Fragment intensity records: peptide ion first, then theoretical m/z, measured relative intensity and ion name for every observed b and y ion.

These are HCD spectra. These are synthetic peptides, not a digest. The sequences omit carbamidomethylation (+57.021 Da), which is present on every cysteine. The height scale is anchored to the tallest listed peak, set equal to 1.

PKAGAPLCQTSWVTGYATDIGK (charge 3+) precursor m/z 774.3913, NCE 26
147.113:0.078 y1
204.134:0.152 y2
226.155:0.071 b2
297.192:0.035 b3
317.218:0.132 y3
425.251:0.258 b5
432.245:0.047 y4
462.242:0.040 b9^2
463.235:0.037 y9^2
512.766:0.063 b10^2
512.769:0.063 y10^2
533.293:0.060 y5
556.282:0.112 b11^2
604.330:0.204 y6
635.388:0.096 b7
649.322:0.142 b12^2
649.325:0.142 y12^2
698.856:0.198 b13^2
749.380:0.076 b14^2
767.393:0.106 y7
777.890:0.043 b15^2
795.418:0.052 b8
824.415:0.488 y8
859.422:0.038 b16^2
894.941:0.046 b17^2
900.435:0.038 y16^2
923.477:0.076 b9
925.463:1.000 y9
948.962:0.115 y17^2
984.480:0.026 y18^2
1002.978:0.085 b19^2
1024.524:0.521 b10
1024.531:0.521 y10
1059.520:0.030 b20^2
1111.556:0.357 b11
1210.610:0.176 y11
1297.636:0.186 b12
1297.642:0.186 y12
1396.704:0.065 b13
1398.690:0.076 y13
1526.749:0.027 y14

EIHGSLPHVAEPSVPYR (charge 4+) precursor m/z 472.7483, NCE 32
175.119:0.203 y1
218.121:0.304 y3^2
243.134:0.032 b2
338.182:0.182 y2
359.698:0.022 y6^2
380.193:0.076 b3
435.235:1.000 y3
436.225:0.390 b8^2
485.759:0.066 b9^2
521.277:0.120 b10^2
524.246:0.011 b5
534.303:0.072 y4
577.801:0.035 y10^2
585.799:0.324 b11^2
621.336:0.039 y5
634.325:0.016 b12^2
637.330:0.045 b6
677.841:0.028 b13^2
718.388:0.025 y6
734.383:0.030 b7
871.442:0.042 b8
970.510:0.026 b9
1041.548:0.025 b10
1170.590:0.015 b11

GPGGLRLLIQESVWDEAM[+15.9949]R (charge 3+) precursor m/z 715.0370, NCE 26
155.081:0.019 b2
175.119:0.039 y1
212.103:0.013 b3
269.124:0.016 b4
382.742:0.047 b8^2
393.191:0.060 y3
412.174:0.173 y6^2
439.285:0.043 b9^2
461.708:0.021 y7^2
503.314:0.193 b10^2
522.234:0.120 y4
538.310:0.017 b6
567.835:0.216 b11^2
611.351:0.278 b12^2
637.261:0.413 y5
651.394:0.016 b7
660.885:0.087 b13^2
753.925:0.054 b14^2
764.478:0.143 b8
811.438:0.042 b15^2
823.340:1.000 y6
875.960:0.015 b16^2
877.562:0.229 b9
881.451:0.038 y14^2
922.409:0.184 y7
937.993:0.015 y15^2
966.504:0.017 y16^2
995.015:0.045 y17^2
1005.620:0.084 b10
1009.441:0.182 y8
1134.663:0.059 b11
1138.483:0.116 y9
1221.695:0.038 b12
1266.542:0.051 y10
1320.763:0.108 b13

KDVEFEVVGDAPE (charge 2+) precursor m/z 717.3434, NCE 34
148.060:0.058 y1
244.129:0.023 b2
245.113:1.000 y2
316.150:0.041 y3
343.198:0.022 b3
424.213:0.006 b7^2
472.240:0.021 b4
488.199:0.003 y5
587.267:0.015 y6
619.309:0.025 b5
686.336:0.003 y7
748.351:0.047 b6
815.378:0.004 y8
847.420:0.070 b7
946.488:0.031 b8
1091.489:0.005 y10
1118.536:0.029 b10
1189.573:0.036 b11
1190.558:0.014 y11

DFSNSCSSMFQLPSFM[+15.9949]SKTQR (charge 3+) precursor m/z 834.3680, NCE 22
175.119:0.132 y1
263.103:0.743 b2
350.135:0.281 b3
464.178:0.096 b4
500.748:0.045 y8^2
549.274:0.930 y9^2
551.210:0.304 b5
605.816:0.321 y10^2
619.352:0.033 y5
669.845:0.229 y11^2
711.240:0.058 b6
743.380:0.304 y12^2
808.900:0.293 y13^2
852.416:0.445 y14^2
895.932:0.839 y15^2
913.456:0.039 y7
975.947:0.811 y16^2
1019.463:1.000 y17^2
1076.485:0.485 y18^2
1097.541:0.227 y9
1120.001:0.877 y19^2
1291.472:0.038 b11
1404.556:0.061 b12

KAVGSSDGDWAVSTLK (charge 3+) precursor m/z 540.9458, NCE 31
147.113:0.283 y1
200.139:0.053 b2
260.197:0.099 y2
299.208:0.115 b3
356.229:0.041 b4
361.245:0.103 y3
402.734:0.096 y7^2
443.261:0.077 b5
448.277:0.459 y4
502.228:0.073 b10^2
530.293:0.071 b6
547.345:0.836 y5
618.382:1.000 y6
645.320:0.128 b7
702.342:0.148 b8
804.461:0.203 y7
817.369:0.780 b9
1003.448:0.097 b10
1074.485:0.096 b11

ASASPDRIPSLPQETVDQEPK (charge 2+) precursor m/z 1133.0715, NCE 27
147.113:0.053 y1
244.166:1.000 y2
373.208:0.066 y3
501.267:0.661 y4
616.294:0.173 y5
685.326:0.078 b7
715.362:0.056 y6
798.410:0.299 b8
816.410:0.118 y7
868.963:0.432 y15^2
945.452:0.037 y8
946.971:0.029 b18^2
975.002:0.116 y17^2
982.495:0.076 b10
1011.492:0.276 b19^2
1018.518:0.071 y18^2
1054.037:0.035 y19^2
1095.579:0.598 b11
1097.553:0.076 y20^2
1170.564:0.374 y10
1320.691:0.050 b13
1449.733:0.117 b14
1467.733:0.166 y13
1550.781:0.026 b15
1649.849:0.110 b16
1764.876:0.349 b17
1892.935:0.060 b18

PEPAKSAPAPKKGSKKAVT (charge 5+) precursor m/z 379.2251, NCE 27
120.066:0.632 y1
219.134:0.047 y2
227.103:1.000 b2
262.147:0.027 b5^2
305.663:0.071 b6^2
324.155:0.125 b3
341.182:0.648 b7^2
345.711:0.018 y7^2
348.557:0.156 y10^3
389.708:0.101 b8^2
395.193:0.376 b4
404.587:0.433 y12^3
409.758:0.054 y8^2
418.266:0.073 y4
425.227:0.058 b9^2
428.266:0.074 y13^3
457.277:0.071 y14^3
473.806:0.083 y9^2
499.975:0.043 y15^3
522.332:0.639 y10^2
523.287:0.058 b5
523.654:0.034 y16^3
534.982:0.019 b16^3
557.851:0.127 y11^2
558.661:0.059 b17^3
606.377:0.267 y12^2
681.357:0.026 b7
685.412:0.035 y14^2
690.414:0.090 y7
818.509:0.088 y8

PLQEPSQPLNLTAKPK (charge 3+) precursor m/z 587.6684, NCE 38
147.113:0.106 y1
211.144:0.359 b2
244.166:0.641 y2
272.676:0.011 y5^2
329.218:0.017 y6^2
339.203:0.527 b3
372.261:0.176 y3
386.240:0.012 y7^2
443.298:0.144 y4
468.245:1.000 b4
491.308:0.120 y9^2
544.345:0.330 y5
565.298:0.058 b5
647.380:0.048 y12^2
652.330:0.149 b6
657.429:0.190 y6
771.472:0.415 y7
780.389:0.442 b7
884.556:0.107 y8
981.609:0.261 y9
990.525:0.016 b9
1293.753:0.033 y12

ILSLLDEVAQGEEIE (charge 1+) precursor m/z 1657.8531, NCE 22
427.292:0.023 b4
540.376:0.055 b5
655.403:0.049 b6
704.310:0.224 y6
775.347:0.513 y7
784.445:0.209 b7
874.415:0.179 y8
883.513:0.797 b8
954.551:0.598 b9
1003.458:0.114 y9
1082.609:1.000 b10
1118.485:0.097 y10
1139.631:0.305 b11
1231.569:0.056 y11
1268.673:0.607 b12
1344.653:0.027 y12
1397.716:0.844 b13
1431.685:0.058 y13
1510.800:0.890 b14

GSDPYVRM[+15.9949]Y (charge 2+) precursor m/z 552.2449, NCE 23
145.061:0.028 b2
182.081:0.015 y1
260.088:0.063 b3
329.117:0.017 y2
357.140:0.023 b4
374.178:0.014 y5^2
388.190:0.001 b7^2
422.705:1.000 y6^2
461.708:0.022 b8^2
480.218:0.270 y7^2
485.218:0.156 y3
523.734:0.008 y8^2
584.286:0.081 y4
619.272:0.048 b6
747.349:0.066 y5
775.373:0.011 b7
844.402:0.249 y6
922.409:0.009 b8
959.429:0.035 y7